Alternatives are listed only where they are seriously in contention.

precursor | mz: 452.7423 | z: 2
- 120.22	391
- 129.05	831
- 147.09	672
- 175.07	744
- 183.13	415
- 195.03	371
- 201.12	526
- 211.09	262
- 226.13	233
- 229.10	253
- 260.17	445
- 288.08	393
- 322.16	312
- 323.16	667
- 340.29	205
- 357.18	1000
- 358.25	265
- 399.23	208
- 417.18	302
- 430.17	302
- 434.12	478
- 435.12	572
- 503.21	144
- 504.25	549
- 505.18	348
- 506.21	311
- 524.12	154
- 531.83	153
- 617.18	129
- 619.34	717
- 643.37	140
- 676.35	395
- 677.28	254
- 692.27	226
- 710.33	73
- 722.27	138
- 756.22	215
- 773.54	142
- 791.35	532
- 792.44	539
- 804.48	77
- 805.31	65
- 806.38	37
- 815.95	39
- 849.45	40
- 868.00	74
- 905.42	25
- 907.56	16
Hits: {"IDGDFPLK": "confident"}
Modified residues: none
Formula: C42H65N9O13
Monoisotopic mass: 903.4702 Da
Intensity explained: 46%
Backbone bonds with an ion: 7 of 7
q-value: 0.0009
Measured neutral mass: 903.470 Da
Stretches of unproven order: none
What each peak is: 147.09 (y1); 260.17 (y2); 357.18 (y3); 504.25 (y4); 619.34 (y5); 676.35 (y6); 791.35 (y7); 229.10 (b2); 129.05 (y1-18); 340.29 (y3-17); 211.09 (b2-18); 201.12 (a2); 120.22 (immonium F); 358.25 (y3 isotope)

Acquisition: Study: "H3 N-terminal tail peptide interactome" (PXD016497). Source organism: Xenopus laevis. Experimental condition: material: egg extract; extract: biotinylated H3.3 N-terminal tail peptide pull-down, streptavidin beads. The peptides result from digestion with trypsin. The measurements used Orbitrap Fusion as the mass spectrometer and HCD for fragmentation. Fragment m/z values are accurate only to about 0.5.